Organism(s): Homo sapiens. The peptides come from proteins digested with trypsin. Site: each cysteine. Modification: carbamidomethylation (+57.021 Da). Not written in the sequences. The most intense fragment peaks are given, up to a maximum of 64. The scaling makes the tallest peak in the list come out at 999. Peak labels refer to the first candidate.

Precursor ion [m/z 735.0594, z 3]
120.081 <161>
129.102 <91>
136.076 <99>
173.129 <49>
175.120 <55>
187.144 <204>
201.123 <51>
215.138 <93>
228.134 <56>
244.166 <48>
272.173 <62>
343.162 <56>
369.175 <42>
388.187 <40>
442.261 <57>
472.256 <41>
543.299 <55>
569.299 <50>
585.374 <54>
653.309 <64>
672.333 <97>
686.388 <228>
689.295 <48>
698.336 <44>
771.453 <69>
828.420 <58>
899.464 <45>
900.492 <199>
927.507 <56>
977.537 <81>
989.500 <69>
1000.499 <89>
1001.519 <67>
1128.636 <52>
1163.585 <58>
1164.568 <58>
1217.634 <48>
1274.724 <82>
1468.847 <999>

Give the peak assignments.
y2 = 244.166, y5 = 472.256, y6 = 543.299, y7 = 672.333, y8 = 828.420, y9 = 899.464, y10 = 1000.499, y11 = 1163.585, b2 = 215.138, b9 = 927.507, y1-H2O = 129.102, a2 = 187.144, imm Y = 136.076

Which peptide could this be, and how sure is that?
TLAESALQLLYTAK[Formyl]EAGGNPK
Assignment confidence: 90%

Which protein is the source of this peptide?
Talin-1 (TLN1, Q9Y490), residues 1767 to 1787.

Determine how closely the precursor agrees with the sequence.
Theory gives m/z 735.0583; the error is then +1.4 ppm.

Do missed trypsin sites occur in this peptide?
There are none.

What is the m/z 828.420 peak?
The ion y8 gives the peak at m/z 828.420; it corresponds to the last 8 residues (KEAGGNPK), charge 1+.